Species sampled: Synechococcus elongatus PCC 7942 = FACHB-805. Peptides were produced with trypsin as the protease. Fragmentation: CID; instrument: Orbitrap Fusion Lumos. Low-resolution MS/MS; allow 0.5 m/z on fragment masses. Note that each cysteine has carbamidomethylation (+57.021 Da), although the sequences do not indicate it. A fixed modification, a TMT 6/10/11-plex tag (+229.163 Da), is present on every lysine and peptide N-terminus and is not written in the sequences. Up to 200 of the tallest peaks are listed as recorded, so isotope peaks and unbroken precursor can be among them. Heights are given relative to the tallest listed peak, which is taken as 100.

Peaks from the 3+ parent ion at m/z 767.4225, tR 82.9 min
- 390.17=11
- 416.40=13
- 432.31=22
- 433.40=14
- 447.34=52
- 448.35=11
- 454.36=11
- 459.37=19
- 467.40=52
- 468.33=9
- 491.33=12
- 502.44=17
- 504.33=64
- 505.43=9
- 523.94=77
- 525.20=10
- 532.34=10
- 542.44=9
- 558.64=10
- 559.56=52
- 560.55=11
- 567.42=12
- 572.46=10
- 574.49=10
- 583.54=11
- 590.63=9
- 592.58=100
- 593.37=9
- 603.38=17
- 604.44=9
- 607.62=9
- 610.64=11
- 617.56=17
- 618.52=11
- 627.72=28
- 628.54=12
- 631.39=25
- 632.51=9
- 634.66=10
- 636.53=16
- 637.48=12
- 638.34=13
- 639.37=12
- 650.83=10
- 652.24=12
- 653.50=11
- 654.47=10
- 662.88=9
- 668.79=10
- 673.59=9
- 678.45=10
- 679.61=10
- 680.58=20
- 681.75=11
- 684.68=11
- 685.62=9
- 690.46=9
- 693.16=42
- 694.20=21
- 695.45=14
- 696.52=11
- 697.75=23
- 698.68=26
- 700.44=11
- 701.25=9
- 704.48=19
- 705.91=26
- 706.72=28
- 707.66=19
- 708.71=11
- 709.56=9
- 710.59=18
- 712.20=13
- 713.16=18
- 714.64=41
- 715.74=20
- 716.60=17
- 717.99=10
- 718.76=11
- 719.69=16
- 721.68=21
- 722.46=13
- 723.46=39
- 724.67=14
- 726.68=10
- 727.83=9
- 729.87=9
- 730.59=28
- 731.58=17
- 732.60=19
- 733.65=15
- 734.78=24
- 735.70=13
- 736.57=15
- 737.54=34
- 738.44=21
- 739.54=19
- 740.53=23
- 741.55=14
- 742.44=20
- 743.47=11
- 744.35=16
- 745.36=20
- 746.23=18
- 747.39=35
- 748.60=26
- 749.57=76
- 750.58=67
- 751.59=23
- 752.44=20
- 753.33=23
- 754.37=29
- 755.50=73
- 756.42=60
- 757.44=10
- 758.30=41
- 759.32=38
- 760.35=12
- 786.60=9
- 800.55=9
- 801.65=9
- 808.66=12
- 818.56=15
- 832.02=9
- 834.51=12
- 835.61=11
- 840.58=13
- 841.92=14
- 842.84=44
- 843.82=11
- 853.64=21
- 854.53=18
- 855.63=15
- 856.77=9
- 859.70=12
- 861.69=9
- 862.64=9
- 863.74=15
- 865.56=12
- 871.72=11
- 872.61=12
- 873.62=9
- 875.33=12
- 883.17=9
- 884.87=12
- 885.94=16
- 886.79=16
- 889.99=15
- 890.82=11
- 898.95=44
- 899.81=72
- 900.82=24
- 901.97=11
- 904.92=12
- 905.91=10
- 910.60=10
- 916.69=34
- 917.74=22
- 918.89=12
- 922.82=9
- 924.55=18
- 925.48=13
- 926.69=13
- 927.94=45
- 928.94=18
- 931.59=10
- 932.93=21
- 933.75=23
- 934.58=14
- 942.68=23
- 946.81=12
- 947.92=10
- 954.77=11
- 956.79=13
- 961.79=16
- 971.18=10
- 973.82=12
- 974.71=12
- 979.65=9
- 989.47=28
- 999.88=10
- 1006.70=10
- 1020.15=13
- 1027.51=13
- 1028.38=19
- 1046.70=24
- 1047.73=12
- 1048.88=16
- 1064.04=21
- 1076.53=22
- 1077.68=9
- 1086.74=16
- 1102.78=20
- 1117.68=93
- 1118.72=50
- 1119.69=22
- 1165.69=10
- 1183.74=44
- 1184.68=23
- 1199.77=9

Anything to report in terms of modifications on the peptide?
Yes, oxidation on M5.

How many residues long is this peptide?
21 residues.

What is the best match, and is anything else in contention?
  TVAAM(+15.99)DVLAPGIGEIIGGSQR	confident

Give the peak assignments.
y4 447.34
y5 504.33
y7 730.59
y9 916.69
y11 1086.74
y12 1183.74
y12++ 592.58
b4 572.46
b6 834.51
b8 1046.70
b9 1117.68
b12++ 693.16
b15++ 842.84
b16++ 898.95
b17++ 927.94
y4 isotope 448.35
y5 isotope 505.43
y9 isotope 917.74
b8 isotope 1047.73
b9 isotope 1118.72
y12 isotope 1184.68